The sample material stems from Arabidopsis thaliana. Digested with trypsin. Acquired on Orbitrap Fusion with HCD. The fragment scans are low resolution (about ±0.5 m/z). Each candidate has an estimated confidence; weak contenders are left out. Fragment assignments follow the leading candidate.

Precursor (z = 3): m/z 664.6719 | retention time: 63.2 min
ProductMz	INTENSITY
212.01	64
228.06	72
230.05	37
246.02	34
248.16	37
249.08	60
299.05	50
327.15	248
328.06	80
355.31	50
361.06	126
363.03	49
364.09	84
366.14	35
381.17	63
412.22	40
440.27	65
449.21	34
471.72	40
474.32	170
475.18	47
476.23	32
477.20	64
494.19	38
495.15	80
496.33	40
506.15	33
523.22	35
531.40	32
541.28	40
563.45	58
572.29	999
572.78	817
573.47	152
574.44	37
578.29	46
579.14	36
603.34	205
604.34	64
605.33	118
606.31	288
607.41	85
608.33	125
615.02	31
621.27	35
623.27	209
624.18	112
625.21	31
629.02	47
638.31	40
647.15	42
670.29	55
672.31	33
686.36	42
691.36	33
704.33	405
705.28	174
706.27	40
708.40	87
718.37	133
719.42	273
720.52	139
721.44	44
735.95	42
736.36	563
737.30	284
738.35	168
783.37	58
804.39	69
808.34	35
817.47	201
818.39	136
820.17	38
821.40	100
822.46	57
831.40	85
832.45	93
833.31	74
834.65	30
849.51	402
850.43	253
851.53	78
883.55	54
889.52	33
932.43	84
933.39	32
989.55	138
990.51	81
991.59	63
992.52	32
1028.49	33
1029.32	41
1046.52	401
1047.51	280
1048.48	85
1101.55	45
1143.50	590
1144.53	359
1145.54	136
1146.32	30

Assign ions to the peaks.
b2-NH3 = 249.08; y3 = 361.06; b3-NH3 = 364.09; b3 = 381.17; y4 = 474.32; y4 M+1 = 475.18; b4-NH3 = 477.20; b4 = 494.19; y11 2+ = 572.29; y5 = 603.34; y5 M+1 = 604.34; b5-H2O = 605.33; b5-NH3 = 606.31; b5-NH3 M+1 = 607.41; b5 = 623.27; b5 M+1 = 624.18; y12 2+ = 629.02; y6 = 704.33; y6 M+1 = 705.28; a6 = 708.40; b6-H2O = 718.37; b6-NH3 = 719.42; b6-NH3 M+1 = 720.52; b6 = 736.36; b6 M+1 = 737.30; y7 = 817.47; y7 M+1 = 818.39; b7-H2O = 831.40; b7-NH3 = 832.45; b7 = 849.51; b7 M+1 = 850.43; y8 or y17 2+ = 932.43; y9 = 989.55; y9 M+1 = 990.51; y10 = 1046.52; y10 M+1 = 1047.51; y11 = 1143.50; y11 M+1 = 1144.53

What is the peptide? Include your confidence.
  QHDLELLPGGDLTEIGER | 99%

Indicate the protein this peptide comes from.
ABC transporter C family member 1 (ABCC1, Q9C8G9), residues 719 to 736 (shared; other genes: 1).